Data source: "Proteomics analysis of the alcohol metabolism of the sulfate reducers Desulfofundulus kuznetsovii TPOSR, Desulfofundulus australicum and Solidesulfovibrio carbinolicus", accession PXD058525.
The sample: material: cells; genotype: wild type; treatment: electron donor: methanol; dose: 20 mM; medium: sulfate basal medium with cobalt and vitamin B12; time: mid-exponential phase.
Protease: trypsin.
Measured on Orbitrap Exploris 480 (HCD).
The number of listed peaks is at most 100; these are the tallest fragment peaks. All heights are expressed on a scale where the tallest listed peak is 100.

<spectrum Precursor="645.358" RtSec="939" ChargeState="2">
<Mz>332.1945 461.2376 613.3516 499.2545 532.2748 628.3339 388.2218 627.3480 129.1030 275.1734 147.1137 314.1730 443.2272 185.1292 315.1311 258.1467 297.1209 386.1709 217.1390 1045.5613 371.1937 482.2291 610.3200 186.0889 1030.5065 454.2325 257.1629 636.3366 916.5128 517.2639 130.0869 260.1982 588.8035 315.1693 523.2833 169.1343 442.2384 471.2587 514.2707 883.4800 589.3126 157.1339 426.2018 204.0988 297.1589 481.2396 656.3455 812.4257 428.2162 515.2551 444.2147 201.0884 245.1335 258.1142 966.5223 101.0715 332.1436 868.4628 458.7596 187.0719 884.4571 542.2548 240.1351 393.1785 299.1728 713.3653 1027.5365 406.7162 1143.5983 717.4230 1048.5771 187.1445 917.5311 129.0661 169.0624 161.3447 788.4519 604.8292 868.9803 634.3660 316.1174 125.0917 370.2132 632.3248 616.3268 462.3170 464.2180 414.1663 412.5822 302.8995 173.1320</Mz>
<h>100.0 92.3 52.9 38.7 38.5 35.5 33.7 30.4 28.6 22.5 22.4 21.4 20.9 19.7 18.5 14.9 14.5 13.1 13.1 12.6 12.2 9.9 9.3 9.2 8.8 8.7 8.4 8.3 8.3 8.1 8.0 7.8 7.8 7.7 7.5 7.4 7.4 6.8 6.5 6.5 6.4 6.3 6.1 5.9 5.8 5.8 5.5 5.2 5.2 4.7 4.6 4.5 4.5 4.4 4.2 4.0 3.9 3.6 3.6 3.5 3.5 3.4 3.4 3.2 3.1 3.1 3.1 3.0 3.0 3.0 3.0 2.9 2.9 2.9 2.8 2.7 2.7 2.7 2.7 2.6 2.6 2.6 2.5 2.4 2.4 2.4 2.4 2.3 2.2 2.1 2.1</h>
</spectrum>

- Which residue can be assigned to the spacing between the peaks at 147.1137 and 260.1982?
  Delta = 113.0845; match: leucine or isoleucine (L/I) (residue mass 113.0841).

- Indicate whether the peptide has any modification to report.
  Yes, modified as follows: oxidation on M10.

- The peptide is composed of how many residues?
  12 residues.

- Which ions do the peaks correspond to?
  y1 = 147.11, y2 = 260.20, y6 = 634.37, b6 = 656.35, b7 = 713.37, b8 = 812.43, b8^2 = 406.72, b9 = 883.48, b9^2 = 442.24, b10 = 1030.51, b11 = 1143.60, y1-H2O = 129.10, y1-NH3 = 130.09, y4-NH3 = 461.24, p-CH4SO^2 = 613.35, p-H2O^2 = 636.34

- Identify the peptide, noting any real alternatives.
  RLSSPDGVAM(ox)IK
Match probability: 90%
Not ruled out: nothing close